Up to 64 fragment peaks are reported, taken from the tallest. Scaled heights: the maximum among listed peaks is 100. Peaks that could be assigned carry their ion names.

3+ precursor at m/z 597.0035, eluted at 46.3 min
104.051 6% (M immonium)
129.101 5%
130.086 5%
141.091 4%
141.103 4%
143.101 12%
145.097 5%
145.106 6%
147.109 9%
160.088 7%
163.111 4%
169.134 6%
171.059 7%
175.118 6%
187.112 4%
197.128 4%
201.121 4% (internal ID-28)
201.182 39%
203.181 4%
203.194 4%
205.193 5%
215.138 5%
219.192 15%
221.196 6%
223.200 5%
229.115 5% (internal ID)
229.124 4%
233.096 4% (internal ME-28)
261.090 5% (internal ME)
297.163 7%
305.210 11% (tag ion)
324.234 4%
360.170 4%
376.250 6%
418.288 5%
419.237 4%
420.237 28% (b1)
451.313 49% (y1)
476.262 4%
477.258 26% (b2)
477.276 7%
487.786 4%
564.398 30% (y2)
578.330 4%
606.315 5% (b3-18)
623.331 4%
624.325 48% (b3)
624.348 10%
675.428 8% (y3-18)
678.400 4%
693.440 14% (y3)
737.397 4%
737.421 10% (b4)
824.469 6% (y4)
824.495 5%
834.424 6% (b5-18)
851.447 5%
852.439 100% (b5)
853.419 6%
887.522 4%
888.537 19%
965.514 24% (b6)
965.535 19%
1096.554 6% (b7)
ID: [iTRAQ8plex]-DGFIDLMELK[iTRAQ8plex]
Est. probability: 0.99
Alternatives: n/a
Modifications: an iTRAQ 8-plex tag on the N-terminus and an iTRAQ 8-plex tag on K10
Intensity explained: 56%
Cleavages seen: 9 of 9
Measured neutral mass: 1787.989 Da
Residues the ladder does not order: none

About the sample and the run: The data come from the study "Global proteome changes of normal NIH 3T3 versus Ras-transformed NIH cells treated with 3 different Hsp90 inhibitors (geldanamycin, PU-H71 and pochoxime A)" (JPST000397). Species: Mus musculus. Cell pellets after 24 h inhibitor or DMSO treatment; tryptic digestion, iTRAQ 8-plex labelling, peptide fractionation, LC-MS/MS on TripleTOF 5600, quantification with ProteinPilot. Experimental condition: material: cultured fibroblast cells; time: 24 h treatment; medium: DMEM with 10% fetal bovine serum; mixed in run: normal NIH-3T3 and Ras-transformed NIH-3T3 cells treated with vehicle (DMSO), geldanamycin, PU-H71 or pochoxime A. enzyme=trypsin. Note that the instrument was TripleTOF 5600.